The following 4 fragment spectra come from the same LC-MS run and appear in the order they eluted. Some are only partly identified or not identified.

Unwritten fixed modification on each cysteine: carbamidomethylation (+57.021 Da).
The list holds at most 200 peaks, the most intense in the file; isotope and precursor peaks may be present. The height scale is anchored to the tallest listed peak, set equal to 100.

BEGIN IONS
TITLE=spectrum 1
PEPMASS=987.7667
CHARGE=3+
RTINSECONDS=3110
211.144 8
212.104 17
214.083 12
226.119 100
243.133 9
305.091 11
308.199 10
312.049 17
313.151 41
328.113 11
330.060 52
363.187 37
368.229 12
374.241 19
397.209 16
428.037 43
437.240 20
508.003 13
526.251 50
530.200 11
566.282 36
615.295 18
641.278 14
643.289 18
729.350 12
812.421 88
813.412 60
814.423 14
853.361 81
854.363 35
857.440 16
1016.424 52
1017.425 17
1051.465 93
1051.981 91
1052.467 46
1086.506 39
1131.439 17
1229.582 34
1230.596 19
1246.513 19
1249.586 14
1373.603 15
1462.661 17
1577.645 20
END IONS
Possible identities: {"DTPQSCGLPPIEEYKNDYPDDYSEK selected as M+1": "90%"}
Matched peaks:
363.187  y3
526.251  y4
641.278  y5
853.361  y7
1016.424  y8
1131.439  y9
1373.603  y11
1051.465  y17^2
305.091  internal SCG
308.199  internal LPP
313.151  internal PQS
328.113  internal PDD
437.240  internal PPIE
530.200  internal PQSCG
566.282  internal PPIEE
643.289  internal PQSCGL
729.350  internal PPIEEY
854.363  y7 13C
1017.425  y8 13C

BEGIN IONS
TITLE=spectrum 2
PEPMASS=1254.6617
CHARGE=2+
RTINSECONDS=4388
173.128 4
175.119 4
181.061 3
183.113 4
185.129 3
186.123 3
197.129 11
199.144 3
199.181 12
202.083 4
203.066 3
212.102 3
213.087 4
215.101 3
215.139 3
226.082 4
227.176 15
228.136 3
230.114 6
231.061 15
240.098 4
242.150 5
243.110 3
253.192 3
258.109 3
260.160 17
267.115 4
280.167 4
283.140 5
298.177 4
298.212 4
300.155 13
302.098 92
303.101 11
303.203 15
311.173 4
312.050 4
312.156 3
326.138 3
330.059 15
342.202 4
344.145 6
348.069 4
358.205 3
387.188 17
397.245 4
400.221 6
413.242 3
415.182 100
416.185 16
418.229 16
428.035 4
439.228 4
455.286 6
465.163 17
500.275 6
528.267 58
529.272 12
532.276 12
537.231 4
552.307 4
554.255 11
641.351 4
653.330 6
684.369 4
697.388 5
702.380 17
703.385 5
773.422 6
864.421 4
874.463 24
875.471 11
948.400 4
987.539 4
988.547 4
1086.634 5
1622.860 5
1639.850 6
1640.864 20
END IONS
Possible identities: {"DDAIIILDPVNQDVITAGLNN(deam)GVK": "95%"}
Matched peaks:
303.203  y3
418.229  y4
532.276  y5
702.380  y7
773.422  y8
874.463  y9
987.539  y10
1639.850  y16
231.061  b2
302.098  b3
415.182  b4
528.267  b5
641.351  b6
400.221  y4-H2O
1622.860  y16-NH3
203.066  a2
387.188  a4
500.275  a5
185.129  internal AI
197.129  internal PV
199.181  internal II-CO
212.102  internal TAG-H2O
213.087  internal DP
215.101  internal DV
215.139  internal IT
227.176  internal II
228.136  internal LN
230.114  internal TAG
242.150  internal AGL
243.110  internal NQ
298.212  internal AII
300.155  internal DAI
311.173  internal PVN
312.156  internal DPV
342.202  internal ILD
413.242  internal DAII
439.228  internal PVNQ
455.286  internal IILD
554.255  internal PVNQD
653.330  internal PVNQDV
303.101  b3 13C
416.185  b4 13C
529.272  b5 13C
703.385  y7 13C
875.471  y9 13C
988.547  y10 13C

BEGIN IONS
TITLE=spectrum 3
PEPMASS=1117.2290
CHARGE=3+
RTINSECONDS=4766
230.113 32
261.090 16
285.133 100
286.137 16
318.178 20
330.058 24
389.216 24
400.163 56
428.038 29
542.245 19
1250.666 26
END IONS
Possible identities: {"FHDFEQFVEEQQNYRPVADAVALLLAGNK selected as M+1": "55%"}
Matched peaks:
318.178  y3
389.216  y4
285.133  b2
400.163  b3
286.137  internal VAD

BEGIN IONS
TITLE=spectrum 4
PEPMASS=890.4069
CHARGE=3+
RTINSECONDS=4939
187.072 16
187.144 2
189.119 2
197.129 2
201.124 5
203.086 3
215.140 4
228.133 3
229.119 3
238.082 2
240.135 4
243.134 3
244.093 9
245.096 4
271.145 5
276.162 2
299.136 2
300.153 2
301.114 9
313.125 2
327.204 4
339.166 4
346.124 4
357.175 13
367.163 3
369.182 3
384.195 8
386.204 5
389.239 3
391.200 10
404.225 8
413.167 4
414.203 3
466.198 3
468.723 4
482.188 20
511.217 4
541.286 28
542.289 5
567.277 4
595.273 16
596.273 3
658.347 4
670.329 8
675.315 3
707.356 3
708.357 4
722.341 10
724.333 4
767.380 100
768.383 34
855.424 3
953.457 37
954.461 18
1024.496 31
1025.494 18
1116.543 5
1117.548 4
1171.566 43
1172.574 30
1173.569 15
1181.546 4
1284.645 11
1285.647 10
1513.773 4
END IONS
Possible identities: {"GGGELNFS(ph)SDIDLIFAWPEHGATR": "50%", "GGGELNFSS(ph)DIDLIFAWPEHGATR": "50%"}
Same sequence; the site is what is uncertain.
Matched peaks under the best match:
276.162  y2
404.225  y4
541.286  y5
271.145  y5^2
670.329  y6
767.380  y7
384.195  y7^2
953.457  y8
1024.496  y9
1171.566  y10
1284.645  y11
301.114  b4
414.203  b5
675.315  b7
468.723  y8-NH3^2
511.217  b6-NH3
386.204  a5
187.072  internal GE
201.124  internal DI-CO
215.140  internal EL-CO
228.133  internal LN
229.119  internal DI
243.134  internal EL
244.093  internal GGE
300.153  internal GEL
339.166  internal ELN-H2O
357.175  internal ELN
245.096  internal GGE 13C
542.289  y5 13C
768.383  y7 13C
954.461  y8 13C
1025.494  y9 13C
1172.574  y10 13C
1173.569  y10 13C2
1285.647  y11 13C

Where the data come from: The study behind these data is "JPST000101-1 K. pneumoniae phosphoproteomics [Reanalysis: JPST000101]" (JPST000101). The sample is from Klebsiella pneumoniae. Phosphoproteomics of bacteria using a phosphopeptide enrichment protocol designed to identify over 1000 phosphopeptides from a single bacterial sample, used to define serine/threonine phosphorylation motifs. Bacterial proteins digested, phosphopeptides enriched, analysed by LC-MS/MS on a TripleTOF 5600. Sample details: extract: phosphopeptide enrichment. Digestion was done with trypsin. The peptides were measured on TripleTOF 5600.